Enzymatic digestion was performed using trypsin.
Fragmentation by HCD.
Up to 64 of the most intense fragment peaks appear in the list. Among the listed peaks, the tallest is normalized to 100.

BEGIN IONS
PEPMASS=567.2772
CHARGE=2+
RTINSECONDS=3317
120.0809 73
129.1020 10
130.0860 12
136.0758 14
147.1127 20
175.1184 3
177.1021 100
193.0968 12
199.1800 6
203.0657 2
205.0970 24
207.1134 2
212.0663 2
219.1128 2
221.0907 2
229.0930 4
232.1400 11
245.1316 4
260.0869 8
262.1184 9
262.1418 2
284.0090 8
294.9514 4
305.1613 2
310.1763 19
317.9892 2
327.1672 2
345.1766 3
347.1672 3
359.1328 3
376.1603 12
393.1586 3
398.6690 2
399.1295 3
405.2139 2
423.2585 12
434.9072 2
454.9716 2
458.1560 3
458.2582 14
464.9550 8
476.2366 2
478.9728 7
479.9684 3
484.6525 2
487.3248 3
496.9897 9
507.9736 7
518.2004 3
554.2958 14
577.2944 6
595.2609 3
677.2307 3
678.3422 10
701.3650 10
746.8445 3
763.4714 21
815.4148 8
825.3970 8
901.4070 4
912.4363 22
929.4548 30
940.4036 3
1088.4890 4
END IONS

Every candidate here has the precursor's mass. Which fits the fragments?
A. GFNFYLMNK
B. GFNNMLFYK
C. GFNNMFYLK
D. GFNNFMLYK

Best fit: D
Ion matches (b and y): 4 for A, 6 for B, 6 for C and 8 for D.

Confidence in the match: confident
Labelled peaks:
  147.1127 y1 +K
  310.1763 y2 +Y
  423.2585 y3 +L
  554.2958 y4 +M
  701.3650 y5 +F
  815.4148 y6 +N
  929.4548 y7 +N
  205.0970 b2 +GF
  129.1020 y1-H2O
  130.0860 y1-NH3
  912.4363 y7-NH3
  177.1021 a2
  229.0930 int(NN)
  245.1316 int(ML)
  262.1184 int(FN)
  376.1603 int(FNN)
  393.1586 int(NFM)
  120.0809 F immonium
  136.0758 Y immonium